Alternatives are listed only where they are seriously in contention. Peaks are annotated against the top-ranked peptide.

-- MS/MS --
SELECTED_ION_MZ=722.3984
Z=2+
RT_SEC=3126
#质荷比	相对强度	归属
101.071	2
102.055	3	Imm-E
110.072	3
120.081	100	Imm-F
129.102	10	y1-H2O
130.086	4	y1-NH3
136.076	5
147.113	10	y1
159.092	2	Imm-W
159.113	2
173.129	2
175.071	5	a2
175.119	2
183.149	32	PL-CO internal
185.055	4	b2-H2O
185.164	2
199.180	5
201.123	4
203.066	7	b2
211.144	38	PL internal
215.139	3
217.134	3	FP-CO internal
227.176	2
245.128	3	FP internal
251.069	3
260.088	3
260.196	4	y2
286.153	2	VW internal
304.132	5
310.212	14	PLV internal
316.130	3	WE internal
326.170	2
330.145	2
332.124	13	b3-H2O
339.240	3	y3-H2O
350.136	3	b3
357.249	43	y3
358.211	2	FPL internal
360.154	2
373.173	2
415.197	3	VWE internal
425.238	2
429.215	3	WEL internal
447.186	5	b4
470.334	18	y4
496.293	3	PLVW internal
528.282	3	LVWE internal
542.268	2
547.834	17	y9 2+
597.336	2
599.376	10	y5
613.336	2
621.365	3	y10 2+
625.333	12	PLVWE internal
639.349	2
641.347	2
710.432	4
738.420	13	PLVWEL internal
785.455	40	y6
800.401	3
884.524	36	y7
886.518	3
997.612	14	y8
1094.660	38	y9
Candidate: DSFPLVWELPLK
P(correct): 0.99
Competing matches: none
PTMs: none; Formula: C71H106N14O18; Explained intensity: 88%; From protein: Choloylglycine hydrolase/NAAA C-terminal domain-containing protein (PMEA_00025239, A0AAU9XLN9); Position in protein: 152-163

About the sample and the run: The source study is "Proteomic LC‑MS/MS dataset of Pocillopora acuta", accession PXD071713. The biological material was derived from Pocillopora acuta. Pools of 10 larvae extracted with TFA and neutralised with Tris, reduced (TCEP), alkylated (chloroacetamide), trypsin-digested and C18-desalted. NanoLC on CSH C18 with a 45 min gradient, Q Exactive HF, positive ESI, Top20 DDA. Proteolytic enzyme: trypsin. Instrument: Q Exactive HF, HCD.